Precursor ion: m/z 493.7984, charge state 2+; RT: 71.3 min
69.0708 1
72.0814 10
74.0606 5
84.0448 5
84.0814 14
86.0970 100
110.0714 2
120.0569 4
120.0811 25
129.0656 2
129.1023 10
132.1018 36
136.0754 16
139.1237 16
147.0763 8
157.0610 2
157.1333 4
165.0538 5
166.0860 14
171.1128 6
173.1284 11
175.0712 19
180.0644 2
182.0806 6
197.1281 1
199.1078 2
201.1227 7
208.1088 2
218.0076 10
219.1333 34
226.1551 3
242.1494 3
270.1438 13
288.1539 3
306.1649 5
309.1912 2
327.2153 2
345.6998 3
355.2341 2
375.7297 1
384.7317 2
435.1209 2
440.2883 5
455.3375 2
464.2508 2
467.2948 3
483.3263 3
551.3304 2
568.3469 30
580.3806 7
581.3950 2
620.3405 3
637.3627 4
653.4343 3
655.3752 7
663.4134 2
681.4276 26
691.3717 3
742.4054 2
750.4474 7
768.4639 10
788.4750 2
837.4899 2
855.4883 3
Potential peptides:
1. TPKIGAISSL | 0.99
Modifications: none
Elemental formula: C44H79N11O14
Precursor error: +1.5 ppm
Intensity explained: 65%
Backbone bonds with an ion: 6 of 9
Protein match: Chromodomain-helicase-DNA-binding protein 6 (CHD6, Q8TD26)
Species: Homo sapiens
Observed mass: 985.582 Da
Fragment ions: [(74.0606, "a1"), (84.0814, "K-NH3 immonium"), (86.0970, "L/I immonium"), (129.0656, "int(GA)"), (132.1018, "y1"), (147.0763, "int(SS-CO)"), (157.0610, "int(SS-H2O)"), (171.1128, "a2"), (175.0712, "int(SS)"), (199.1078, "b2"), (201.1227, "y2-H2O"), (219.1333, "y2"), (226.1551, "int(PK)"), (242.1494, "int(IGA)"), (288.1539, "y3-H2O"), (306.1649, "y3"), (309.1912, "b3-H2O"), (355.2341, "int(IGAI)"), (375.7297, "b8-H2O^2+"), (384.7317, "b8^2+"), (440.2883, "b4"), (467.2948, "int(PKIGA)"), (568.3469, "b6"), (580.3806, "int(PKIGAI)"), (653.4343, "a7"), (663.4134, "b7-H2O"), (681.4276, "b7"), (750.4474, "b8-H2O"), (768.4639, "b8"), (788.4750, "y8"), (837.4899, "b9-H2O"), (855.4883, "b9")]

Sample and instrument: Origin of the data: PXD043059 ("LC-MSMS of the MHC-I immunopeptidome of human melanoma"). Sample origin: Homo sapiens. Enzyme field: none; sample not digested. Instrument used: orbitrap.